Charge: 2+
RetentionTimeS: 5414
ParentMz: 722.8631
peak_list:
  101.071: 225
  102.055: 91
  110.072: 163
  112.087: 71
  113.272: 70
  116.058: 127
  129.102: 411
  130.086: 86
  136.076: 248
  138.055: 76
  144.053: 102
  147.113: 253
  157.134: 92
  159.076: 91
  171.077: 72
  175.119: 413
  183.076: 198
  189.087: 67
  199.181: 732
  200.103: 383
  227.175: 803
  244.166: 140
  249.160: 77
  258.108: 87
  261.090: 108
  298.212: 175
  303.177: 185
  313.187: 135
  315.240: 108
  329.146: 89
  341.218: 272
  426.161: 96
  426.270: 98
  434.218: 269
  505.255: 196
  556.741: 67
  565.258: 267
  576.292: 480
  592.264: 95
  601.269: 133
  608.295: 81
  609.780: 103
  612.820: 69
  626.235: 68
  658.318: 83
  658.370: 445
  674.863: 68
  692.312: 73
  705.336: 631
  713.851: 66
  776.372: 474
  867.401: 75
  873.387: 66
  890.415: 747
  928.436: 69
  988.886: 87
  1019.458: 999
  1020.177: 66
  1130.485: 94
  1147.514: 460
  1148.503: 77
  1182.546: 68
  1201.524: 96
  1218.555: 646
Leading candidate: LLAQENAEAAMQR 0.99
PTMs: none | Elemental formula: C59H101N19O21S | Precursor mass error: -1.6 ppm | Matched intensity: 67% | Bonds covered: 11 of 12 | From protein: Chromatin-remodeling ATPase INO80 (Ino80, Q9VDY1) | Residues: 472-484 | Precursor neutral mass: 1443.712 Da
Marked peaks: 175.119 is y1 +R; 303.177 is y2 +Q; 434.218 is y3 +M; 505.255 is y4 +A; 576.292 is y5 +A; 705.336 is y6 +E; 776.372 is y7 +A; 890.415 is y8 +N; 1019.458 is y9 +E; 1147.514 is y10 +Q; 1218.555 is y11 +A; 609.780 is y11++; 227.175 is b2 +LL; 298.212 is b3 +A; 426.270 is b4 +Q; 873.387 is y8-NH3; 1130.485 is y10-NH3; 565.258 is y10-H2O++; 1201.524 is y11-NH3; 601.269 is y11-NH3++; 199.181 is a2; 200.103 is internal AQ; 258.108 is internal QE; 313.187 is internal LAQ; 329.146 is internal AQE; 101.071 is Q immonium; 102.055 is E immonium; 112.087 is R-NH3 immonium

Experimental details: The sample is from Drosophila melanogaster. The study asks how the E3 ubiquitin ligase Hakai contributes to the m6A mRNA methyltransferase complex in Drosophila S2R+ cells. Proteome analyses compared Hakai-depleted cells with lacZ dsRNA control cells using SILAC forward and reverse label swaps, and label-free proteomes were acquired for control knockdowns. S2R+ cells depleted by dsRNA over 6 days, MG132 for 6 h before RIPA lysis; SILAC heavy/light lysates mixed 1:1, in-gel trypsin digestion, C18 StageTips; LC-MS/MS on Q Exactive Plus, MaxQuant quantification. Recorded for this sample: strain: S2R+; material: cells; genotype: control knockdown (lacZ dsRNA). Enzyme: trypsin. The measurements used Q Exactive Plus as the mass spectrometer and HCD for fragmentation.